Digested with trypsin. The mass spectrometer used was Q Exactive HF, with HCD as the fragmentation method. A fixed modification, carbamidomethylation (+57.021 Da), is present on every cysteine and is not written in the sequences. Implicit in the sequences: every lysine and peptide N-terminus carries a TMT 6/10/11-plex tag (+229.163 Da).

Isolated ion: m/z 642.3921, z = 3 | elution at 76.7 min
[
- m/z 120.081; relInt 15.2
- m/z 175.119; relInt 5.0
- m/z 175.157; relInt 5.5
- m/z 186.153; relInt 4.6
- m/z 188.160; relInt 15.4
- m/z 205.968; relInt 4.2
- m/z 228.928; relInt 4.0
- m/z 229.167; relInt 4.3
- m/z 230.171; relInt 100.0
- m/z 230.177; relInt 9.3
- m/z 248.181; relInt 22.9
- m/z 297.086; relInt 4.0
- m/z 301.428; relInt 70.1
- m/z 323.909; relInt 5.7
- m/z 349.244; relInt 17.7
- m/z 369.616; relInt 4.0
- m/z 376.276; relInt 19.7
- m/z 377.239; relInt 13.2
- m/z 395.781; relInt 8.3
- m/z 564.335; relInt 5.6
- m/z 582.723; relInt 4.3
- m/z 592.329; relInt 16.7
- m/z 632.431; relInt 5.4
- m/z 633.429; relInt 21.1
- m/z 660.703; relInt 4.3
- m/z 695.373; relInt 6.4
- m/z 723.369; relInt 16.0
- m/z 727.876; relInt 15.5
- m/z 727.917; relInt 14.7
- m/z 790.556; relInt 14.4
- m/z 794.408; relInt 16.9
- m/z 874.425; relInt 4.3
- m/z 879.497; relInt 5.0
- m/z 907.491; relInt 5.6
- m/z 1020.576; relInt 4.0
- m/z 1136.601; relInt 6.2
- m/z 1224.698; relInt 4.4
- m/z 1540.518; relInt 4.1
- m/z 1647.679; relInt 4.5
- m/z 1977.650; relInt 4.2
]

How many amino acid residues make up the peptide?
It has 11 residues.

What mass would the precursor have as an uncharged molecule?
That works out to 1924.154 Da: (m/z − 1.00728) × 3.

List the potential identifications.
FNTMAIIDGKK
Confidence: confident
Not ruled out: none in contention

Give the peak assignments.
120.081: imm(F), 230.171: tag ion, 349.244: a1, 376.276: y1, 377.239: b1, 395.781: y3^2, 564.335: a3, 592.329: b3, 695.373: a4, 723.369: b4, 790.556: y3, 794.408: b5, 879.497: a6, 907.491: b6, 1020.576: b7

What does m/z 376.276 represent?
The ion at m/z 376.276 is y1, corresponding to the last residue (K), charge 1+.